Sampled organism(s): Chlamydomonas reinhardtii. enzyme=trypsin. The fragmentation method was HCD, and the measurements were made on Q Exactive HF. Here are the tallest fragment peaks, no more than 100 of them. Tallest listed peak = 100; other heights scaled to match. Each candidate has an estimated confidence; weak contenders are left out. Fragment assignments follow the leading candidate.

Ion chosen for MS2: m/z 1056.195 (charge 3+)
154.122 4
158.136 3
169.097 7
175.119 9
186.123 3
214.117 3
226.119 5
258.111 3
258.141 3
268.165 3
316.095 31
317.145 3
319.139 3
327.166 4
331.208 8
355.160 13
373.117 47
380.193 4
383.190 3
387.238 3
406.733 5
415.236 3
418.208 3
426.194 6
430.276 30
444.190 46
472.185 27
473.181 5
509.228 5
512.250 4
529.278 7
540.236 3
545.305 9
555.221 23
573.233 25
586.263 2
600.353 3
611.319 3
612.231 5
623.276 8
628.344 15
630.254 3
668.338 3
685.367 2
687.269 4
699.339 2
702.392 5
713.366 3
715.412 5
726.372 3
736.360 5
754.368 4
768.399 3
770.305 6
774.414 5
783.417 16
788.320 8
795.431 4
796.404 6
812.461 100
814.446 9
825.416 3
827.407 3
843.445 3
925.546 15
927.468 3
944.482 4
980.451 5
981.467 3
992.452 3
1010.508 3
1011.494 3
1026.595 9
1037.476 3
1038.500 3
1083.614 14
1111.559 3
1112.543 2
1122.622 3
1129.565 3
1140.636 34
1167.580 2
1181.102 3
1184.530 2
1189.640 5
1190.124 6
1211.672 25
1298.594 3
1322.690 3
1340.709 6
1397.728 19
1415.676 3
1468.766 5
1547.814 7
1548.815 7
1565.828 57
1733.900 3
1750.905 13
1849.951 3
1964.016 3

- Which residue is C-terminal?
  Arginine, R.

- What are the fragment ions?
  169.097 [internal PA]; 175.119 [y1]; 186.123 [internal NV-CO]; 214.117 [internal NV]; 226.119 [internal QP]; 268.165 [internal PLG]; 317.145 [internal TGGT]; 319.139 [internal GFN]; 331.208 [y3]; 355.160 [internal PAGE]; 383.190 [internal PGLD]; 406.733 [y8(2+)]; 415.236 [internal PLGF]; 418.208 [internal GFNV]; 430.276 [y4]; 529.278 [internal PLGFN]; 545.305 [y5]; 628.344 [internal PLGFNV]; 715.412 [y7]; 726.372 [y16-NH3(2+)]; 774.414 [y17-H2O(2+)]; 783.417 [y17(2+)]; 795.431 [y8-NH3]; 812.461 [y8]; 925.546 [y9]; 1026.595 [y10]; 1038.500 [b12-H2O]; 1083.614 [y11]; 1122.622 [y12-H2O]; 1140.636 [y12]; 1181.102 [y25-NH3(2+)]; 1211.672 [y13]; 1340.709 [y14]; 1397.728 [y15]; 1468.766 [y16]; 1547.814 [y17-H2O]; 1548.815 [y17-H2O+i]; 1565.828 [y17]; 1750.905 [y19]; 1964.016 [y21]

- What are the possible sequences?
    QGMGVTGGTPLGFNVGQPAGEAGGTLPGLDVGVR (99%)

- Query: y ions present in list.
  y1, y3, y4, y5, y7, y8, y9, y10, y11, y12, y13, y14, y15, y16, y17, y19 and y21.

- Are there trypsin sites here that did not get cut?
  None present.